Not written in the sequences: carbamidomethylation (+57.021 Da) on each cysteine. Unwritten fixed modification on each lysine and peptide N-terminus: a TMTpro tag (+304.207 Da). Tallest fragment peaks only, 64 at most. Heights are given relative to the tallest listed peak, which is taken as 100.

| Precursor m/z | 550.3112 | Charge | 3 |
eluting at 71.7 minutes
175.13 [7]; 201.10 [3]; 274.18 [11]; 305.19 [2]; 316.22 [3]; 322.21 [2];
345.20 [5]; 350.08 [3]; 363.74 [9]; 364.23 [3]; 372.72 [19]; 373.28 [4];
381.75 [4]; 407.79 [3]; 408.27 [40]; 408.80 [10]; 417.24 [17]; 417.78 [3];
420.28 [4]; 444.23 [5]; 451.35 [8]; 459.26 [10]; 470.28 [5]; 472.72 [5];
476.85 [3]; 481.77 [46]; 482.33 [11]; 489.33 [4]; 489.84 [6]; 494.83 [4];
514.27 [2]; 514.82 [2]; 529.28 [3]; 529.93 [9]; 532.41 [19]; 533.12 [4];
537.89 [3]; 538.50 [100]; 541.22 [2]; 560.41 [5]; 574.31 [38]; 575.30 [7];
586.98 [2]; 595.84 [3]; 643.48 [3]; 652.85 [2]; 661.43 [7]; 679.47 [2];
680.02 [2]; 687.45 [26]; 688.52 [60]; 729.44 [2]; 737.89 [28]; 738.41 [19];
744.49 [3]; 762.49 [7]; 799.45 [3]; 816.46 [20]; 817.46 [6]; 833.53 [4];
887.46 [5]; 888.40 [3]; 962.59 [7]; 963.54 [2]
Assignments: 175.13 y1+, 274.18 y2+, 345.20 y3+, 459.26 y4+, 574.31 y5+, 687.45 y6+, 816.46 y7+, 408.80 y7++, 887.46 y8+, 444.23 y8++, 494.83 y9++, 489.33 b2+, 560.41 b3+, 661.43 b4+, 762.49 b5+, 833.53 b6+, 417.24 b6++, 962.59 b7+, 481.77 b7++, 538.50 b8++, 595.84 b9++, 652.85 b10++, 688.52 b11++, 737.89 b12++, 799.45 y7-NH3+, 643.48 b4-H2O+, 744.49 b5-H2O+, 408.27 b6-H2O++, 532.41 a3+, 575.30 y5+ isotope, 817.46 y7+ isotope, 888.40 y8+ isotope, 963.54 b7+ isotope
Proposed peptide: LAATTAELDNAVR
How sure: 0.99
Mass error: +0.1 ppm; Bonds covered: 11 of 12; Organism: Streptomyces formicae; Residues the ladder does not order: L1-A2

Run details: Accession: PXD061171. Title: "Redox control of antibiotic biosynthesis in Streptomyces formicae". Sample origin: Streptomyces formicae. Sample conditions: material: whole-cell biomass; medium: SFM agar; time: 5 days growth. Proteins were subjected to digestion with trypsin. Instrument: Orbitrap Eclipse; fragmentation: CID. Expect fragment mass errors of up to 0.5 m/z.